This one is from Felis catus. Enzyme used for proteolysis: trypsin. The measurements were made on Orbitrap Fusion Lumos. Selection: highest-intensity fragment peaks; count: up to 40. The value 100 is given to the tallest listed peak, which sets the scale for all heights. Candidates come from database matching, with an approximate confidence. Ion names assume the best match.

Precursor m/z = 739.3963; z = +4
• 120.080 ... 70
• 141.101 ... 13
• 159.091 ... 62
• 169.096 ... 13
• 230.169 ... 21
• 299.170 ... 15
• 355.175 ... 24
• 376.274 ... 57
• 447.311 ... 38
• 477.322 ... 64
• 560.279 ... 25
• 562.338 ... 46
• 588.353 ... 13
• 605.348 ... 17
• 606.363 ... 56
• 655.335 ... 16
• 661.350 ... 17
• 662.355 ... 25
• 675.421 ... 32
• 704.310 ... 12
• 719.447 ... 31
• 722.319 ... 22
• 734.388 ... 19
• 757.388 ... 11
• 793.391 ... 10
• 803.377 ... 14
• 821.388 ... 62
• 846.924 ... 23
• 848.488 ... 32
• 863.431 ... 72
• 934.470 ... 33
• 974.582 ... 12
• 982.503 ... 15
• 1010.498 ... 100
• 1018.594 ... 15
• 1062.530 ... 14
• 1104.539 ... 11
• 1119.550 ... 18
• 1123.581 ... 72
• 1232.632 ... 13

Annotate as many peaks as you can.
- immonium F, 120.080
- y2, 477.322
- b5, 821.388
- y1, 376.274
- y3, 606.363
- b6, 934.470
- y5, 848.488
- y4, 719.447
- b4, 722.319
- tag ion, 230.169
- b8, 1119.550
- internal-IQG, 299.170
- y7, 1018.594
- b7, 1062.530
- b5-H2O, 803.377
- b9, 1232.632
- y3-H2O, 588.353
- b4-H2O, 704.310
- b5-CH4SO, 757.388
- a5, 793.391

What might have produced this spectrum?
#1 [TMT6plex]-M[Oxidation]EESVIQGLFQQGLMGIEIETK[TMT6plex] (prob. 0.99)

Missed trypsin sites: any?
No.

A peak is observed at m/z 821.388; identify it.
The peak at m/z 821.388 belongs to b5, i.e. the first 5 residues (MEESV), charge 1+.